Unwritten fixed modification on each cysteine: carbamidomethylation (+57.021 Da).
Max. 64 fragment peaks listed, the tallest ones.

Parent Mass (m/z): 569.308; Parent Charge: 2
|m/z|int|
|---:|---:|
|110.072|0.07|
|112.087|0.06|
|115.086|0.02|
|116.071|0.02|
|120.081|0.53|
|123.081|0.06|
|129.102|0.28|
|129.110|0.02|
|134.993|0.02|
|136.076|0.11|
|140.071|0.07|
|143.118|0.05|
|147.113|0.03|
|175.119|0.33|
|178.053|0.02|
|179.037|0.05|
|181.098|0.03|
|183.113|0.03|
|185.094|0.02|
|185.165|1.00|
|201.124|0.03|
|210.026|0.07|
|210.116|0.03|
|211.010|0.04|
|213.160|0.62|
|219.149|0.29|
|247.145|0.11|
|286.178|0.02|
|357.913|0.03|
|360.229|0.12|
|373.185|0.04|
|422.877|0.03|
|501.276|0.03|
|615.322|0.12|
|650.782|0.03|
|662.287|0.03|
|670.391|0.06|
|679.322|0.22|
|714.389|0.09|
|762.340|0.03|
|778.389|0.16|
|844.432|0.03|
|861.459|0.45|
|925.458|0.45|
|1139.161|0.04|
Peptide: IVFVNKM[Oxidation]DR
Probability correct: 95%
Other candidates: none
PTMs: oxidation on M7
Theoretical neutral mass: 1136.6012 Da
Intensity explained: 77%
Protein match: Elongation factor G (fusA, Q31PV4)
Observed mass: 1136.601 Da
Matched peaks: 175.12 is y(1) +R, 679.32 is y(5), 778.39 is y(6) +V, 925.46 is y(7) +F, 213.16 is b(2) +IV, 360.23 is b(3) +F, 373.19 is y(3)-CH4SO, 501.28 is y(4)-CH4SO, 615.32 is y(5)-CH4SO, 714.39 is y(6)-CH4SO, 861.46 is y(7)-CH4SO, 185.17 is a(2), 219.15 is internal-VF-CO, 247.15 is internal-VF, 112.09 is immonium R-NH3, 120.08 is immonium F

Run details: Sample from Synechococcus elongatus PCC 7942 = FACHB-805. Proteins were digested with trypsin. Source instrument: Q Exactive. Fragments with a clear isotope pattern were recalculated as singly charged ions.